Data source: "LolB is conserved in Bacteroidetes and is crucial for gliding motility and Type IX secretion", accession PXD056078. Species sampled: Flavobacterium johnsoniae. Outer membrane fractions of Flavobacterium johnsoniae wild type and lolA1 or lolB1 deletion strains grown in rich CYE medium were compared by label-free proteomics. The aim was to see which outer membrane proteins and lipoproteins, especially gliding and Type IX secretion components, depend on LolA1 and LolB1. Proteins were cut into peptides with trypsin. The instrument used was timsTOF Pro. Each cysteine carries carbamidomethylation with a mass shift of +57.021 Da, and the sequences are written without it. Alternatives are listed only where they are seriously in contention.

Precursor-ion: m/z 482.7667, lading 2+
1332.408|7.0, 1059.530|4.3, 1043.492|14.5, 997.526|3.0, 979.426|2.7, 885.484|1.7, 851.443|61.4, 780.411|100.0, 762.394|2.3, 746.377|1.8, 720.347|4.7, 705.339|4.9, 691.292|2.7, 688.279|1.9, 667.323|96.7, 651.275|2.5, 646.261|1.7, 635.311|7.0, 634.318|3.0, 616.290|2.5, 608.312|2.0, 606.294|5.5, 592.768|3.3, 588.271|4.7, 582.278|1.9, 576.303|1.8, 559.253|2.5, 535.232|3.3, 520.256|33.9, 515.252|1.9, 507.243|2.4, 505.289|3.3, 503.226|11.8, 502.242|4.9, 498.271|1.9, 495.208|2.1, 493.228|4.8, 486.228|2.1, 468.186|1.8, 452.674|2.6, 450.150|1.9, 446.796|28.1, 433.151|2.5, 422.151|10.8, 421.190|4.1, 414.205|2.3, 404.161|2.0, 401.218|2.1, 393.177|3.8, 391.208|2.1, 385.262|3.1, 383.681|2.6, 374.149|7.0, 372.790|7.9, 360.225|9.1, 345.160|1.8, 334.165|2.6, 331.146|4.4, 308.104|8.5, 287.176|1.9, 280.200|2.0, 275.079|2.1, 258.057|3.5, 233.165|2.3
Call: LALFCNVK (99%)
Calculated mass: 963.5212 Da; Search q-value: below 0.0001; From protein: CTP synthase (pyrG, A5FHA4)
Explained peaks: y3 360.225, y4 520.256, y5 667.323, y5 2+ 334.165, y6 780.411, y7 851.443, y4-H2O 502.242, y4-NH3 503.226, b3-H2O 280.200, internal CN 275.079, internal FC 308.104, internal CNV 374.149, internal LFC 421.190, internal FCN 422.151, internal LFCN 535.232